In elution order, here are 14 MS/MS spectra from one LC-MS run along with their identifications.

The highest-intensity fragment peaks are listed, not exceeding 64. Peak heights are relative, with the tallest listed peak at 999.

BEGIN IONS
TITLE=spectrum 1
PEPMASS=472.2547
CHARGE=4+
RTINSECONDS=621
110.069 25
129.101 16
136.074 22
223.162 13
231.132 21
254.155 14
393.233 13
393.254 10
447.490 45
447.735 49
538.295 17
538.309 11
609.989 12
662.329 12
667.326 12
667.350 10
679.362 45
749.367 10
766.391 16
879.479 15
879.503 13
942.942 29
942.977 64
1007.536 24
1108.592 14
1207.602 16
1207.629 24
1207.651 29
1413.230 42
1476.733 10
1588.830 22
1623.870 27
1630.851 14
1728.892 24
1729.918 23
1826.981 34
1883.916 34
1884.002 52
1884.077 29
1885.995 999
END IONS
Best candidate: RPRPGDSLPSRETRYV
Estimated confidence: 90%
PTMs: none; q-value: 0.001
Fragment matches: [(1885.995, "p+"), (679.362, "b6+"), (1207.651, "y10+"), (1007.536, "y8+"), (1729.918, "y15+"), (136.074, "immonium Y"), (1588.830, "b14-NH3+"), (538.295, "y4+"), (766.391, "b7+"), (879.479, "b8+"), (254.155, "b2+"), (393.233, "b3-NH3+"), (662.329, "b6-NH3+"), (749.367, "b7-NH3+"), (1476.733, "y13+"), (667.350, "y5+")]

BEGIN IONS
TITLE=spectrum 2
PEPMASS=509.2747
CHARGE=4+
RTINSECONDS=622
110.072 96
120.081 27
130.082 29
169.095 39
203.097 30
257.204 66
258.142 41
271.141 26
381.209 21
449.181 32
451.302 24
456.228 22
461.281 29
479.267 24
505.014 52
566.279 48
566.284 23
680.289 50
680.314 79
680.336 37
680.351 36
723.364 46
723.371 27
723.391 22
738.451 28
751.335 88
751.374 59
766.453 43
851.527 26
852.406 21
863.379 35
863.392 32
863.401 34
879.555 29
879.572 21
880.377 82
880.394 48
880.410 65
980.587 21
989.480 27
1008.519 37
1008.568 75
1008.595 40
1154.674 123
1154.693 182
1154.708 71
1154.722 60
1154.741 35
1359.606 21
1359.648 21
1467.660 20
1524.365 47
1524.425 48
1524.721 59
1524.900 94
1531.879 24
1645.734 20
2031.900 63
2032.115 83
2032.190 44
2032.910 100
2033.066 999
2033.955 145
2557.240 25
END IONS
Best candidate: SHRNANAEPAVQRTLLEK
Estimated confidence: 90%
PTMs: none; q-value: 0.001
Fragment matches: [(1154.693, "y10+"), (110.072, "immonium H"), (680.314, "b6+"), (880.410, "b8+"), (751.374, "b7+"), (505.014, "p-NH3++++"), (566.279, "b5+"), (258.142, "y2-H2O+"), (863.379, "b8-NH3+"), (130.082, "y1-NH3+"), (723.371, "a7+"), (381.209, "b3+"), (852.406, "a8+")]

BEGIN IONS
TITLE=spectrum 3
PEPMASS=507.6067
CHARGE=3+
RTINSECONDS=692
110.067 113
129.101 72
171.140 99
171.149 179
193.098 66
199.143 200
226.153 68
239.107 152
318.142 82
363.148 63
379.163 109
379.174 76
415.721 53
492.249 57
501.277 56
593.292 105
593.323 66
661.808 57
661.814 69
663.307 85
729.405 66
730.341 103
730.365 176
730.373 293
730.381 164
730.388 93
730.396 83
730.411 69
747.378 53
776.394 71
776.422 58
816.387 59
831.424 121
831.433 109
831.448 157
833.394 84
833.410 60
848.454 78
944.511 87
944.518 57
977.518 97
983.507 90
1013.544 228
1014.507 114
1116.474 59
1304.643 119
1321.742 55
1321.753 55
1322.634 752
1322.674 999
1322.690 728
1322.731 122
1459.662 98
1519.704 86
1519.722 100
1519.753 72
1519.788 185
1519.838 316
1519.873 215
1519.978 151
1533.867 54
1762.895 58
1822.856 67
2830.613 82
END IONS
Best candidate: VVPGSHLTPIERES
Estimated confidence: 90%
PTMs: none; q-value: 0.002
Fragment matches: [(1322.674, "y12+"), (730.373, "y6+"), (199.143, "b2+"), (171.149, "a2+"), (831.424, "y7+"), (1304.643, "y12-H2O+"), (944.511, "y8+"), (379.174, "internal-PGSH"), (492.249, "internal-PGSHL"), (501.277, "b10++")]

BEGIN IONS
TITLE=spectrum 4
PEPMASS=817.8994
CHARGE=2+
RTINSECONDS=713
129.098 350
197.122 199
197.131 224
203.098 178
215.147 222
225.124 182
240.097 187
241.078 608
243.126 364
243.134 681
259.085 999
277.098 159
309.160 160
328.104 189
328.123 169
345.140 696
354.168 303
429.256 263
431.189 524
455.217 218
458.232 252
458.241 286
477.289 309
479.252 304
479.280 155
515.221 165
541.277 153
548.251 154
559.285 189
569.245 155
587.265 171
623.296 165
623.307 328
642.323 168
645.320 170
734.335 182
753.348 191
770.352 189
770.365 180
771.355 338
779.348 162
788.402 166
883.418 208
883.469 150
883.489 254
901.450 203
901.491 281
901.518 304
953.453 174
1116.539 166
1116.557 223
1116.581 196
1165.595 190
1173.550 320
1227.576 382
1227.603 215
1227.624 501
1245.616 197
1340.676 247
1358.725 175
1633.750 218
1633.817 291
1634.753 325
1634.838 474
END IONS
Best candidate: QKSQSTQISQELEE
Estimated confidence: 90%
PTMs: none; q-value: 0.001
Fragment matches: [(259.085, "y2-H2O+"), (345.140, "internal-SQE"), (771.355, "b7-NH3+"), (623.307, "b11++"), (901.491, "b8+"), (458.232, "internal-ISQE"), (1340.676, "b12-H2O+"), (1116.557, "b10+"), (455.217, "b4-NH3+"), (1227.603, "b11-H2O+"), (1245.616, "b11+"), (559.285, "b5+"), (734.335, "y6+"), (770.365, "b7-H2O+"), (1358.725, "b12+"), (642.323, "b6-H2O+"), (788.402, "b7+"), (277.098, "y2+"), (541.277, "b5-H2O+"), (883.469, "b8-H2O+")]

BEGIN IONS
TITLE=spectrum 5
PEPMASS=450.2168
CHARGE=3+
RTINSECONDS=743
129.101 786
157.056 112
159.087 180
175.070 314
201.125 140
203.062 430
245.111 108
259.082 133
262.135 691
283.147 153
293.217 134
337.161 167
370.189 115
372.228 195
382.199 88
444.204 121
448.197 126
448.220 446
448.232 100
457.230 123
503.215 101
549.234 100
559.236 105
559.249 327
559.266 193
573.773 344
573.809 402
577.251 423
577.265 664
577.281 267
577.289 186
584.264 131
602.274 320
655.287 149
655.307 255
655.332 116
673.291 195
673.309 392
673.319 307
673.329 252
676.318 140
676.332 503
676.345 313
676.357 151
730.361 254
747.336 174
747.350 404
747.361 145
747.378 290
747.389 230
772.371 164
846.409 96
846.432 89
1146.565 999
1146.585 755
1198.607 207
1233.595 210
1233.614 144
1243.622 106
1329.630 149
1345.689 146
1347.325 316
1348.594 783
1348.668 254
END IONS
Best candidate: DSGDKVAVEWDK
Estimated confidence: 99%
PTMs: none; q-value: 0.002
Fragment matches: [(129.101, "y1-H2O+"), (1146.585, "y10+"), (262.135, "y2+"), (577.265, "y4+"), (676.332, "y5+"), (448.220, "y3+"), (203.062, "b2+"), (573.809, "y10++"), (559.249, "y4-H2O+"), (602.274, "b6+"), (175.070, "a2+"), (673.319, "b7+"), (655.307, "b7-H2O+"), (730.361, "y6-NH3+"), (337.161, "b7++"), (772.371, "b8+"), (747.361, "y6+"), (1233.614, "y11+"), (584.264, "b6-H2O+"), (444.204, "p-H2O+++"), (245.111, "y2-NH3+"), (503.215, "b5+"), (846.432, "y7+")]

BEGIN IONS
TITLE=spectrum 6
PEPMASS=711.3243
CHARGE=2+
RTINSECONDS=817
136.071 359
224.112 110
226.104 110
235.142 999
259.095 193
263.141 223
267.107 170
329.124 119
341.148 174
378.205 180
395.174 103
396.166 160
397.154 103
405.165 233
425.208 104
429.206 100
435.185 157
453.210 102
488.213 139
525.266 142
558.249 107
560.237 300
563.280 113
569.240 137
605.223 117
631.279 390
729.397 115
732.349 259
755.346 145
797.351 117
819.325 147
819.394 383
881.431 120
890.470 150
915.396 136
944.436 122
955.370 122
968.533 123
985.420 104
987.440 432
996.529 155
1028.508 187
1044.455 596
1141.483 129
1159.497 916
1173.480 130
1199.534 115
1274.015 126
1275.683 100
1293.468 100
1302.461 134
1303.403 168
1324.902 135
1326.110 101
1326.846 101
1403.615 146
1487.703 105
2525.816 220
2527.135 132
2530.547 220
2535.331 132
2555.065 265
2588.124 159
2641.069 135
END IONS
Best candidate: YVDGPASTAFQEH
Estimated confidence: 99%
PTMs: none; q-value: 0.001
Fragment matches: [(235.142, "a2+"), (1159.497, "y11+"), (1044.455, "y10+"), (987.440, "y9+"), (631.279, "y5+"), (819.394, "y7+"), (136.071, "a1+"), (560.237, "y4+"), (732.349, "y6+"), (263.141, "b2+"), (341.148, "internal-DGPA"), (267.107, "y2-H2O+"), (396.166, "y3-NH3+"), (435.185, "b4+"), (1141.483, "y11-H2O+"), (395.174, "y3-H2O+")]

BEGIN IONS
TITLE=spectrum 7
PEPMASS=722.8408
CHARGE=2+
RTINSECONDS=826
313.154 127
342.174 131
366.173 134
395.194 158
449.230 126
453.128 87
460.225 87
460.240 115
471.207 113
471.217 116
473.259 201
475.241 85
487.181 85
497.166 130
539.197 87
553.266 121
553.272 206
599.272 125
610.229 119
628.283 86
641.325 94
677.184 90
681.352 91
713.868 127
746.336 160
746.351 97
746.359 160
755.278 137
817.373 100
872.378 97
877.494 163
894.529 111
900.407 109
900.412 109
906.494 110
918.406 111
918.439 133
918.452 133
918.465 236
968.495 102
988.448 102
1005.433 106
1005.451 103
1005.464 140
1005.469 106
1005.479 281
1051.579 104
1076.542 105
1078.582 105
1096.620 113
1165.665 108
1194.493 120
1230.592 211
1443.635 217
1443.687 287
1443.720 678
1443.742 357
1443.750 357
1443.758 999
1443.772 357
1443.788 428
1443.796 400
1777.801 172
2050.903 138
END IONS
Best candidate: VDGPASTAFQEHVS
Estimated confidence: 90%
PTMs: none; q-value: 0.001
Fragment matches: [(1230.592, "y12+"), (1005.464, "y9+"), (918.439, "y8+"), (342.174, "y3+"), (599.272, "y5+"), (471.217, "y4+"), (900.412, "y8-H2O+"), (1076.542, "y10+"), (988.448, "y9-NH3+"), (817.373, "y7+"), (746.351, "y6+"), (628.283, "b7+")]

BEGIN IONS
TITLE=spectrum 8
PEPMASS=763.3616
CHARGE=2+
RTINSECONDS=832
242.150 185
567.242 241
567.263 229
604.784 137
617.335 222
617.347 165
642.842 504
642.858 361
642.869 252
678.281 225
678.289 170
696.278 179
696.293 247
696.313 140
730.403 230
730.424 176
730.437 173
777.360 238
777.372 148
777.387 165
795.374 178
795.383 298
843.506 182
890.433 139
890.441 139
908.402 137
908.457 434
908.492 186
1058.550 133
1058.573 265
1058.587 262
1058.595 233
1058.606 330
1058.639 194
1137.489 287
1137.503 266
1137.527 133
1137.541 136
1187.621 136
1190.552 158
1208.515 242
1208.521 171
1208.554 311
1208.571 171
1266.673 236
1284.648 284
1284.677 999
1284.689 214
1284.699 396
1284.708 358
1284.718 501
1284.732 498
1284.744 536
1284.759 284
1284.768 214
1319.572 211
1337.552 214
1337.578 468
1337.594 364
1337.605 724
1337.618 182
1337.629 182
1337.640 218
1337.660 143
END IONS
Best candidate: EVSDHQVLNDAEVA
Estimated confidence: 90%
PTMs: none; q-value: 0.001
Fragment matches: [(908.457, "b8+"), (1337.594, "b12+"), (1208.554, "b11+"), (696.293, "b6+"), (777.360, "b7-H2O+"), (678.281, "b6-H2O+"), (1319.572, "b12-H2O+"), (795.374, "b7+"), (1190.552, "b11-H2O+"), (890.433, "b8-H2O+"), (604.784, "b11++"), (1137.527, "b10+")]

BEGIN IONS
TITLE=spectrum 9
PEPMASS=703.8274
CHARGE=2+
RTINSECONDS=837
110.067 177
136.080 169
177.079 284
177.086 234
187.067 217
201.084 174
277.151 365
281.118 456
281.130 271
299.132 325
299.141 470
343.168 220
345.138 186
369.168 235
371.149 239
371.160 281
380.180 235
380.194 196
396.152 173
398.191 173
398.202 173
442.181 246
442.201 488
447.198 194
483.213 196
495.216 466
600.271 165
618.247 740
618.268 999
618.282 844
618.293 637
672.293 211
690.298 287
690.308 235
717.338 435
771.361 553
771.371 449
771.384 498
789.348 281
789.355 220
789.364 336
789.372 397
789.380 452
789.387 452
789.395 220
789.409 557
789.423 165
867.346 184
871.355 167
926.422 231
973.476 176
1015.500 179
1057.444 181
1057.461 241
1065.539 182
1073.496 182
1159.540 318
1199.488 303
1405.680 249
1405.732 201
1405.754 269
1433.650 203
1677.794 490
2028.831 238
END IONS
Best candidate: IYDPGGSVPSGEASA
Estimated confidence: 99%
PTMs: none; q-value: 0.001
Fragment matches: [(618.268, "y7+"), (789.380, "b8+"), (771.371, "b8-H2O+"), (717.338, "y8+"), (277.151, "b2+"), (299.132, "internal-PGGS"), (1159.540, "b12+"), (371.160, "internal-PSGE"), (690.308, "b7+"), (177.086, "y2+"), (672.293, "b7-H2O+"), (345.138, "internal-SGEA"), (1015.500, "y12+"), (973.476, "b10+"), (398.202, "internal-PGGSV"), (600.271, "y7-H2O+")]

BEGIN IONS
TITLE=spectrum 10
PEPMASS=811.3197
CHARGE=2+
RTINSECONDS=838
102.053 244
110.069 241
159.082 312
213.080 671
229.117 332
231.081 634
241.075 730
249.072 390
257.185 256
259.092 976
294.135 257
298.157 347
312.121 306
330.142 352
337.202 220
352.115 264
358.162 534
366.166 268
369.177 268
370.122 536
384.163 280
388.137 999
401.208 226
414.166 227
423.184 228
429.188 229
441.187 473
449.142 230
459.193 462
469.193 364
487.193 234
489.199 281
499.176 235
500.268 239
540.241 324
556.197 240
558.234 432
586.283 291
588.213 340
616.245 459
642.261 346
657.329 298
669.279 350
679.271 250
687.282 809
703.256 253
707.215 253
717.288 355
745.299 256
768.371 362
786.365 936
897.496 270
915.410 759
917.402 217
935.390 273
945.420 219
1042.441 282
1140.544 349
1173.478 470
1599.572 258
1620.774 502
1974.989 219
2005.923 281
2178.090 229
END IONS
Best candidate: EEEVAEVEEEEADD
Estimated confidence: 99%
PTMs: none; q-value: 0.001
Fragment matches: [(388.137, "b3+"), (259.092, "b2+"), (786.365, "b7+"), (687.282, "b6+"), (915.410, "b8+"), (241.075, "b2-H2O+"), (370.122, "b3-H2O+"), (358.162, "internal-EEV"), (1173.478, "b10+"), (558.234, "b5+"), (249.072, "y2+"), (469.193, "b4-H2O+"), (768.371, "b7-H2O+"), (669.279, "b6-H2O+"), (540.241, "b5-H2O+"), (707.215, "y6+"), (102.053, "a1+"), (487.193, "b4+"), (449.142, "y4+")]

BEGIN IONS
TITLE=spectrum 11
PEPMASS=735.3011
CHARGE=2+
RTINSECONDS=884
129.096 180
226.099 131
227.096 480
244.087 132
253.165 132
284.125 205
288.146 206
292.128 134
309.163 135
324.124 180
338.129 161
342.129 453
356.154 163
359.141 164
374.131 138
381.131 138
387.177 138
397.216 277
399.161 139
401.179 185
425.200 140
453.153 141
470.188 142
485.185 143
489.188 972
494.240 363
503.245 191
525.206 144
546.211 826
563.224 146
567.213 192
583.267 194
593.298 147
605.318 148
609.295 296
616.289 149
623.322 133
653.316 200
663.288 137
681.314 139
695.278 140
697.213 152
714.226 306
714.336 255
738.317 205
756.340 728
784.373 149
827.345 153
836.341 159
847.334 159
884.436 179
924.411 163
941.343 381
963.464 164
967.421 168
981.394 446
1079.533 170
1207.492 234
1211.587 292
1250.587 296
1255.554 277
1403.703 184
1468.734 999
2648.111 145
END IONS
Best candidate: ENPEDEPLGPEDE
Estimated confidence: 99%
PTMs: none; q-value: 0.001
Fragment matches: [(489.188, "y4+"), (546.211, "y5+"), (756.340, "y7+"), (342.129, "internal-PED"), (981.394, "b9+"), (609.295, "internal-PLGPED"), (1207.492, "b11+"), (284.125, "internal-GPE"), (738.317, "y7-H2O+"), (567.213, "b5-H2O+"), (324.124, "b3-NH3+"), (924.411, "b8+"), (697.213, "b6-NH3+"), (470.188, "b4+"), (453.153, "b4-NH3+"), (681.314, "internal-PEDEPL"), (374.131, "y3-H2O+"), (244.087, "b2+")]

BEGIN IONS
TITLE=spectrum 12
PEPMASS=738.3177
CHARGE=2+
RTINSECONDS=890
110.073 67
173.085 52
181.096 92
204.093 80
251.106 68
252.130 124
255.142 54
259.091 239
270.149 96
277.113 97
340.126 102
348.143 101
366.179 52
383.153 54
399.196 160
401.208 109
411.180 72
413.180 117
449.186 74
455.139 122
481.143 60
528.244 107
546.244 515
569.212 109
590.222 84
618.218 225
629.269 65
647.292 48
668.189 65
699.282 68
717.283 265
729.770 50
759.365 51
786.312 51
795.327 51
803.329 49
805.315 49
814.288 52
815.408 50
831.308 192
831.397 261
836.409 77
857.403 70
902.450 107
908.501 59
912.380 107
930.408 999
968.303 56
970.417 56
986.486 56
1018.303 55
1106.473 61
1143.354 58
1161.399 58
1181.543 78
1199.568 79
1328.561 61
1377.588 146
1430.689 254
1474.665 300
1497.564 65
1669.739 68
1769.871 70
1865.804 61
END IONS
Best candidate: DSHDYVNVPTAEE
Estimated confidence: 99%
PTMs: none; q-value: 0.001
Fragment matches: [(930.408, "b8+"), (546.244, "y5+"), (717.283, "b6+"), (259.091, "y2-H2O+"), (618.218, "b5+"), (831.308, "b7+"), (455.139, "b4+"), (528.244, "y5-H2O+"), (912.380, "b8-H2O+"), (340.126, "b3+"), (348.143, "y3+"), (277.113, "y2+"), (270.149, "internal-PTA"), (590.222, "a5+"), (1199.568, "b11+"), (1181.543, "b11-H2O+"), (449.186, "y4+"), (699.282, "b6-H2O+"), (110.073, "immonium H"), (1328.561, "b12+"), (814.288, "b7-NH3+"), (759.365, "y7+"), (803.329, "a7+")]

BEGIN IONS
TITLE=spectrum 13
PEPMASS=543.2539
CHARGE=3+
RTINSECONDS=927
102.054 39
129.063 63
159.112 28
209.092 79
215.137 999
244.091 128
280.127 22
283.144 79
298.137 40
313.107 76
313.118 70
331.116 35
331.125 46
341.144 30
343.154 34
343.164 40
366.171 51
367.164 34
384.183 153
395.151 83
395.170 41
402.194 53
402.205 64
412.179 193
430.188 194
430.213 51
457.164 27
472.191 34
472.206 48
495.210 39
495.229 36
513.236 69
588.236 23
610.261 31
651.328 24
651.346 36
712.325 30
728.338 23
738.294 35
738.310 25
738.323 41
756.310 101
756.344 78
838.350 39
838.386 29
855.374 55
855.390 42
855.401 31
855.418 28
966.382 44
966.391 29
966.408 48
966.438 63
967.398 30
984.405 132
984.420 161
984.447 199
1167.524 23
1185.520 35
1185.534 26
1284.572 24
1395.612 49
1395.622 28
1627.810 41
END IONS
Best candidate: GADSVPANTENEVEPV
Estimated confidence: 99%
PTMs: none; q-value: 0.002
Fragment matches: [(215.137, "y2+"), (430.188, "b5+"), (412.179, "b5-H2O+"), (384.183, "internal-PANT"), (244.091, "b3+"), (283.144, "internal-PAN"), (313.118, "b4-H2O+"), (513.236, "internal-PANTE"), (129.063, "b2+"), (402.194, "a5+"), (1395.612, "b14-H2O+"), (472.206, "internal-ENEV"), (331.125, "b4+"), (343.164, "internal-NEV"), (102.054, "immonium E"), (1185.520, "b12+"), (712.325, "b8+"), (1284.572, "b13+"), (1167.524, "b12-H2O+")]

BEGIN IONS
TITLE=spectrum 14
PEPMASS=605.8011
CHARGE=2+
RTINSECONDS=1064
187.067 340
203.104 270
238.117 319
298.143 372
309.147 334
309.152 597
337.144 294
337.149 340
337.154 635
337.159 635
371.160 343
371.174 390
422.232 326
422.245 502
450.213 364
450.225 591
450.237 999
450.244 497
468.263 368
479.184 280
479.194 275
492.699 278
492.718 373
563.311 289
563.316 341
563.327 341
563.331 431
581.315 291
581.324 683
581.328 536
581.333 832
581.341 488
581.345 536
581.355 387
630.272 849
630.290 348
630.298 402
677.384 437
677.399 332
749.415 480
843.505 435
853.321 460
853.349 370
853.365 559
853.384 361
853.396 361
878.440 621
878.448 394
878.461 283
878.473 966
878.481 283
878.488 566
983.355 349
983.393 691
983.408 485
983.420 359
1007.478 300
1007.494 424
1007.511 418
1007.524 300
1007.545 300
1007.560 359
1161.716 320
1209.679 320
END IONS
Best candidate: EPGAILPAEEQG
Estimated confidence: 90%
PTMs: none; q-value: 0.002
Fragment matches: [(450.237, "b5-H2O+"), (630.272, "y6+"), (581.328, "b6+"), (749.415, "b8+"), (1007.511, "b10+"), (563.316, "b6-H2O+"), (337.149, "b4-H2O+"), (187.067, "y2-NH3+"), (878.461, "b9+")]

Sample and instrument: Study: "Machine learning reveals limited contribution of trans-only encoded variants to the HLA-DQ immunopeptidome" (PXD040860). The sample analysed here came from Homo sapiens. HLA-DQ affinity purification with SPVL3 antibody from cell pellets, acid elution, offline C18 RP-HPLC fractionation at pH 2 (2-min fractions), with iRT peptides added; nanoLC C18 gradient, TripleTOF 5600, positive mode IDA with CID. A protease was not used on the sample before the peptides were measured. Spectra from TripleTOF 5600.